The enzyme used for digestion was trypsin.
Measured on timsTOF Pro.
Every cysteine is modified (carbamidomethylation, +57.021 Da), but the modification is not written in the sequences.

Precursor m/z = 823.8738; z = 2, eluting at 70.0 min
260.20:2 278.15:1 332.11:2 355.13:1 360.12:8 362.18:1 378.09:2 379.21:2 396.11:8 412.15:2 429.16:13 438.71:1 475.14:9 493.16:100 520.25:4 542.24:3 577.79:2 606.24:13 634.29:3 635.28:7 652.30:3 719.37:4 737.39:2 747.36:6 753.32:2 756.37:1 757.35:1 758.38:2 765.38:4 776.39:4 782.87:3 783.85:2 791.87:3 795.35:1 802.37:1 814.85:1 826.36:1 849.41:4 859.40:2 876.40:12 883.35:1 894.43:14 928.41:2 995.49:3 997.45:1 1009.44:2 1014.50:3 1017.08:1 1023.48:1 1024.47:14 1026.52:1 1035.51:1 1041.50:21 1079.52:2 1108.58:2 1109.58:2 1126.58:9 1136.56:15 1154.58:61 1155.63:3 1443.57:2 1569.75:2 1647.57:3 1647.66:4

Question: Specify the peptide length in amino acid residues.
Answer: The peptide is 14 residues long.

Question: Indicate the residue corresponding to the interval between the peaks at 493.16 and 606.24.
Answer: Here the gap is 113.08, a match for leucine or isoleucine (L/I) with its residue mass of 113.08.

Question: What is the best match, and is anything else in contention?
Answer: QHLGTDLEFLPM[Oxidation]DD, probability 0.99

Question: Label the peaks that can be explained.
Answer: {"396.11": "y3", "493.16": "y4", "606.24": "y5", "753.32": "y6", "379.21": "b3", "652.30": "b6", "765.38": "b7", "894.43": "b8", "1041.50": "b9", "1154.58": "b10", "577.79": "b10^2+", "757.35": "b13^2+", "332.11": "y3-CH4SO", "378.09": "y3-H2O", "429.16": "y4-CH4SO", "475.14": "y4-H2O", "542.24": "y5-CH4SO", "362.18": "b3-NH3", "520.25": "b5-NH3", "634.29": "b6-H2O", "635.28": "b6-NH3", "438.71": "b8-H2O^2+", "1023.48": "b9-H2O", "1024.47": "b9-NH3", "1136.56": "b10-H2O", "737.39": "a7", "1126.58": "a10", "791.87": "precursor-CH4SO^2+", "360.12": "int PM[Oxidation]D"}

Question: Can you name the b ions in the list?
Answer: b3, b6, b7, b8, b9, b10 and b13.

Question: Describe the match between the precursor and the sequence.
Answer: Compared with the calculated m/z (823.8720), the error amounts to +2.2 ppm.

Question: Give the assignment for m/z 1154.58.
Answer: That's b10 at m/z 1154.58, in other words the first 10 residues (QHLGTDLEFL), charge 1+.

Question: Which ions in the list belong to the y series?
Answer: y3, y4, y5 and y6.